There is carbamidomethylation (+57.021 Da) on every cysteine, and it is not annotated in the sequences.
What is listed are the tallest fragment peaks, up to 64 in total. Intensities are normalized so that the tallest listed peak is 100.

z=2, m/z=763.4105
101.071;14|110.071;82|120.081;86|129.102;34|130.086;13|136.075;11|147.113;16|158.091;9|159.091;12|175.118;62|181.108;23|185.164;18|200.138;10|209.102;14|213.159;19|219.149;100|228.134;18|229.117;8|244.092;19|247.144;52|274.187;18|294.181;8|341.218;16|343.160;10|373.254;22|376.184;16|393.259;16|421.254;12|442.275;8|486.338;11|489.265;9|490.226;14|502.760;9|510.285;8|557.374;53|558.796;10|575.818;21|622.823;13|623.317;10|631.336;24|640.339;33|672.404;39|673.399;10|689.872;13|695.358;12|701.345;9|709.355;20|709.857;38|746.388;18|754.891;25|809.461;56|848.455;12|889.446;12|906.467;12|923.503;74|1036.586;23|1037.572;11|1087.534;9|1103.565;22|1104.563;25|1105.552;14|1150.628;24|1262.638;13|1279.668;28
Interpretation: FVENLNHDAIVVR
Probability: 99%
Alternatives: none close
PTMs: none; Chemical formula: C68H108N20O20; Intensity explained: 68%; Backbone bonds with an ion: 12 of 12; From protein: Proteasome activator complex subunit 4 (PSME4, Q14997); Organism: Homo sapiens; Measured neutral mass: 1524.806 Da; Order taken from the database: none
Interpreted peaks: imm. H = 110.07, imm. F = 120.08, y1-17 = 158.09, y1 = 175.12, int IV-28 = 185.16, int NL-28 = 200.14, int IV = 213.16, a2 = 219.15, int NL = 228.13, int VE = 229.12, int EN = 244.09, b2 = 247.14, y2 = 274.19, int VEN = 343.16, y3 = 373.25, b3 = 376.18, y4 = 486.34, b4 = 490.23, y9-17^2+ = 510.29, y5 = 557.37, y10^2+ = 575.82, y11-18^2+ = 631.34, y11^2+ = 640.34, y6 = 672.40, y12^2+ = 689.87, prec-17^2+ = 754.89, y7 = 809.46, y8 = 923.50, y9 = 1036.59, y10 = 1150.63, y11-17 = 1262.64, y11 = 1279.67

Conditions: In terms of species, the sample is from Homo sapiens. Sample details: run type: fraction series; strain: HCCLM3; material: cells; health: hepatocellular carcinoma; method: Q Exactive, data-dependent LC-MS/MS. The peptide ions were fragmented by HCD.